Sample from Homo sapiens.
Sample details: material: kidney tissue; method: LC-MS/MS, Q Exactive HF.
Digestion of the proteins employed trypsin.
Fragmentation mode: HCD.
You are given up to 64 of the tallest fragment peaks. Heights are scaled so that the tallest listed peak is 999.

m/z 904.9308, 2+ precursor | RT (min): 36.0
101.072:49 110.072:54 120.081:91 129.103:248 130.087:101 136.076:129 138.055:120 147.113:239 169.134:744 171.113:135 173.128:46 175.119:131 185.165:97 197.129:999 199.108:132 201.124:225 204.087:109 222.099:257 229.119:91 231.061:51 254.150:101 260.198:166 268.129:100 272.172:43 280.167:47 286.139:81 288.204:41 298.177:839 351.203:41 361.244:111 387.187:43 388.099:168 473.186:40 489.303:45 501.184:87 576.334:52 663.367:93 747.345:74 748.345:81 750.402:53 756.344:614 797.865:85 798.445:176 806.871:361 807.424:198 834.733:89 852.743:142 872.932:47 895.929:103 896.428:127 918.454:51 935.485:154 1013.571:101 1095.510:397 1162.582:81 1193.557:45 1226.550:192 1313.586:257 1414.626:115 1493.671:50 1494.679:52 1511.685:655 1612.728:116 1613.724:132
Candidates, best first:
#1 PVTPTSMC[+57.0215]QGSSSGATIK | 0.99
Modified residues: carbamidomethylation on C8
Molecular formula: C73H125N21O28S2
Theoretical neutral mass: 1807.8444 Da
Error: +1.4 ppm
Matched intensity: 77%
Taxon: Homo sapiens
Observed mass: 1807.847 Da
Peak assignments: y1 +K = 147.11, y2 +I = 260.20, y3 +T = 361.24, y5 +GA = 489.30, y6 +S = 576.33, y7 +S = 663.37, y8 +S = 750.40, y9 +G = 807.42, y10 +Q = 935.49, y11 +C[+57.0215] = 1095.51, y12 +M = 1226.55, y13 +S = 1313.59, y14 +T = 1414.63, y15 +P = 1511.69, y15++ = 756.34, y16 +T = 1612.73, y16++ = 806.87, b2 +PV = 197.13, b3 +T = 298.18, y1-H2O = 129.10, y1-NH3 = 130.09, y10-NH3 = 918.45, y15-H2O = 1493.67, y15-H2O++ = 747.35, y16-H2O++ = 797.87, b3-H2O = 280.17, a2 = 169.13, precursor-H2O++ = 895.93, precursor-NH3++ = 896.43, TP-CO internal = 171.11, VT-CO internal = 173.13, TP internal = 199.11, VT internal = 201.12, PTS-H2O internal = 268.13, PTS internal = 286.14, TPTS internal = 387.19, imm(Q) = 101.07, y15-H2O M+1 = 1494.68, y16 M+1 = 1613.72